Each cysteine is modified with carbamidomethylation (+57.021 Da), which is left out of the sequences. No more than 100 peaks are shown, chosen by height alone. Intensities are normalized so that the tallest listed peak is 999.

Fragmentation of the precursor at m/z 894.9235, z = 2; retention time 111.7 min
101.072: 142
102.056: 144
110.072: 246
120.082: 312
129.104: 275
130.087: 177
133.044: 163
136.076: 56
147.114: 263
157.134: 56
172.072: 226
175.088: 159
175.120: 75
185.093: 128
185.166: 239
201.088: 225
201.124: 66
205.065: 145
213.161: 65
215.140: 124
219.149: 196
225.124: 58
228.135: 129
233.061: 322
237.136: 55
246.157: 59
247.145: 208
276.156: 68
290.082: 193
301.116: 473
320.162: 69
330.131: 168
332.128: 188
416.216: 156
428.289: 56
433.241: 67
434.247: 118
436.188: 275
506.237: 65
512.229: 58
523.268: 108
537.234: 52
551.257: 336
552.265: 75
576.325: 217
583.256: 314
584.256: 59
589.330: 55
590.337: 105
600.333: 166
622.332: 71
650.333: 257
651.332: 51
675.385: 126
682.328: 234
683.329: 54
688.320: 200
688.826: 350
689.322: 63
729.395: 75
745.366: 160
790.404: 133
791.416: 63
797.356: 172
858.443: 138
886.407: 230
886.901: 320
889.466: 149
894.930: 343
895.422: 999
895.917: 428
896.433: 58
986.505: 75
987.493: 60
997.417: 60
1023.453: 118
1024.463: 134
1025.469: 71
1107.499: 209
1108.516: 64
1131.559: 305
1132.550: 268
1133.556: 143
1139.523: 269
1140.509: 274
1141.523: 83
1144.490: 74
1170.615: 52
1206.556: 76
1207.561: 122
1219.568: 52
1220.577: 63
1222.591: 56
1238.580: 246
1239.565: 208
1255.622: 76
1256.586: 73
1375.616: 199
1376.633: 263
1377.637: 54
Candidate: NGEIHVDNIDVFCEK (confidence 0.99)
Modified residues: only the fixed ones | Elemental formula: C76H117N21O27S | Theoretical neutral mass: 1787.8148 Da | Precursor mass error: +9.8 ppm | Backbone bonds with an ion: 12 of 14 | Source protein: Probable imidazolonepropionase (AMDHD1, Q96NU7) | Organism: Homo sapiens
Peak assignments:
147.114 → y1
276.156 → y2
436.188 → y3
583.256 → y4
682.328 → y5
797.356 → y6
1024.463 → y8
1139.523 → y9
1238.580 → y10
1375.616 → y11
688.320 → y11^2+
172.072 → b2
301.116 → b3
551.257 → b5
650.333 → b6
1107.499 → b10
1206.556 → b11
129.104 → y1-H2O
130.087 → y1-NH3
1220.577 → y10-H2O
523.268 → a5
622.332 → a6
886.407 → precursor-NH3^2+
102.056 → imm(E)
110.072 → imm(H)
120.082 → imm(F)
133.044 → imm(C(cam))
552.265 → b5 13C
584.256 → y4 13C
651.332 → b6 13C
683.329 → y5 13C
886.901 → precursor-NH3^2+ 13C
1025.469 → y8 13C

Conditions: Taxonomy: Homo sapiens. Recorded for this sample: method: Q Exactive, LC-MS/MS. Proteolysis was carried out with trypsin. The experiment used HCD for fragmentation.